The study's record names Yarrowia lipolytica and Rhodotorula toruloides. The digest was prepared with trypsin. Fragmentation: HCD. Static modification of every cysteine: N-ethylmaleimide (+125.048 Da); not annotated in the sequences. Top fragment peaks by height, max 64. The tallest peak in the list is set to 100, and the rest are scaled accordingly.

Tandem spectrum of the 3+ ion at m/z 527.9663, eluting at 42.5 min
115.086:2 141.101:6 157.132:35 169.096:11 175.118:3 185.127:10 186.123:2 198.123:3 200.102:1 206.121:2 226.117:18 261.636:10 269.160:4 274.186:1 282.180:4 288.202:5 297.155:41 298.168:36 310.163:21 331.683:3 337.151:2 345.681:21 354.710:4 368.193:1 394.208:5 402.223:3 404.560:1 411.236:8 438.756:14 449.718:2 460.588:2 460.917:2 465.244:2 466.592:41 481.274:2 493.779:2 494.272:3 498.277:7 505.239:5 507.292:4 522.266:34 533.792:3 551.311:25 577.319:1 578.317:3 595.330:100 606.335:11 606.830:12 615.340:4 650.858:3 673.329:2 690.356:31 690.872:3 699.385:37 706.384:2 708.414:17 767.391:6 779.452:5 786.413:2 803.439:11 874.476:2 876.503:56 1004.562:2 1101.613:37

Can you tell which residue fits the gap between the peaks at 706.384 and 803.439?
Taking the difference yields 97.055, in agreement with proline (P), residue mass 97.053.

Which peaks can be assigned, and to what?
y1 +R (175.12) | y2 +V (274.19) | y4 +SH (498.28) | y5 +P (595.33) | y5^2 (298.17) | y6 +L (708.41) | y6^2 (354.71) | y7 +A (779.45) | y8 +P (876.50) | y8^2 (438.76) | y9 +Q (1004.56) | y10 +P (1101.61) | y10^2 (551.31) | y11^2 +Q (615.34) | y12^2 +A (650.86) | y13^2 +P (699.39) | y13^3 (466.59) | b2 +AL (185.13) | b3 +P (282.18) | b5 +AQ (481.27) | b7 +PQ (706.38) | b8 +P (803.44) | b9 +A (874.48) | y5-H2O (577.32) | y9-H2O^2 (493.78) | y9-NH3^2 (494.27) | y11-H2O^2 (606.34) | y11-NH3^2 (606.83) | y13-NH3^2 (690.87) | b8-NH3 (786.41) | a2 (157.13) | int. PA-CO (141.10) | int. PA (169.10) | int. QP-CO (198.12) | int. AQ (200.10) | int. QP (226.12) | int. PAQ (297.16) | int. PAQP (394.21) | int. PQPAL (507.29) | int. PAQPQ (522.27)

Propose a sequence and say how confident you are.
ALPAQPQPALPSHVR [0.99]